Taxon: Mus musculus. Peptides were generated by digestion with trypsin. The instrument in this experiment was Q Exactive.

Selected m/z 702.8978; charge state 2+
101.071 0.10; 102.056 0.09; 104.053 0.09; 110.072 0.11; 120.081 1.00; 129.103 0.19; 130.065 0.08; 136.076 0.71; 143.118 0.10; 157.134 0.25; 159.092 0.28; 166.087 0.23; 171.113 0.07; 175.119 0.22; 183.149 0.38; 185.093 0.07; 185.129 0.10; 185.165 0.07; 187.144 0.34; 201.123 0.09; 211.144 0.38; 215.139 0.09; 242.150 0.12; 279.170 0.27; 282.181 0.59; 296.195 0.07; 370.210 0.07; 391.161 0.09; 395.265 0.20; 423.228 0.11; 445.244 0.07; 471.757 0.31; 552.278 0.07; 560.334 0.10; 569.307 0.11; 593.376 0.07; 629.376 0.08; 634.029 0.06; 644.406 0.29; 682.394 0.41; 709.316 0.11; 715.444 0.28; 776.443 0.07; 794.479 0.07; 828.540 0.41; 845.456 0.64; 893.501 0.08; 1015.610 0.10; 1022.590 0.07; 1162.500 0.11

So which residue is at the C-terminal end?
Phenylalanine, i.e. F.

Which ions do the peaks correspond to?
101.071 -> immonium Q; 120.081 -> immonium F; 136.076 -> immonium Y; 166.087 -> y1+; 242.150 -> b2+; 279.170 -> y2+; 282.181 -> int(PIA); 370.210 -> b3+; 395.265 -> int(PIAI); 445.244 -> int(YPIA); 552.278 -> b5-NH3+; 569.307 -> b5+; 682.394 -> b6+; 845.456 -> b7+

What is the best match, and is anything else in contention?
LQQAQLYPIAIF
Assignment confidence: almost certain, 99%

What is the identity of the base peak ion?
That peak, m/z 120.081, is immonium F: the immonium ion of phenylalanine.

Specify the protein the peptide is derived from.
Disks large homolog 3 (Dlg3, P70175), residues 763 to 774.

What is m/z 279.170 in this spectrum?
The annotation at m/z 279.170 is y2+, which stands for the last 2 residues (IF), charge 1+.

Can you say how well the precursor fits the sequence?
The mass error is -0.2 ppm, as the calculated m/z is 702.8979.